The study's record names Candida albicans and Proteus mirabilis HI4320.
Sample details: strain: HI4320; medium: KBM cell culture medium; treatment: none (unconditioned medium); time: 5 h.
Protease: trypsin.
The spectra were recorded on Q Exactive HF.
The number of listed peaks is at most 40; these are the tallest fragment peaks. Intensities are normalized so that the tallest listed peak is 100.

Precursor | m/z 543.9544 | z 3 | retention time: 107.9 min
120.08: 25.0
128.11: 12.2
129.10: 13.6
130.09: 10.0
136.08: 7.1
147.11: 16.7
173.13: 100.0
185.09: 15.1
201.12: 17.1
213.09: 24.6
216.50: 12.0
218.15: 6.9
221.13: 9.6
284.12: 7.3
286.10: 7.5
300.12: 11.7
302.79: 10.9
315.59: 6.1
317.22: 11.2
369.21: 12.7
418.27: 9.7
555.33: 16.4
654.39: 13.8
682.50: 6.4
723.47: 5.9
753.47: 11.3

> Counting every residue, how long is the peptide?
Length: 15 residues.

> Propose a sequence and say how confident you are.
1. SLPDSTFEVVHSLAK (0.99)

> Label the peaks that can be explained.
| m/z | ion |
|---|---|
| 120.08 | immonium F |
| 129.10 | y1-H2O |
| 130.09 | y1-NH3 |
| 147.11 | y1 |
| 173.13 | a2 |
| 185.09 | PD-CO internal |
| 201.12 | b2 |
| 213.09 | PD internal |
| 218.15 | y2 |
| 300.12 | PDS internal |
| 418.27 | y4 |
| 555.33 | y5 |
| 654.39 | y6 |
| 753.47 | y7 |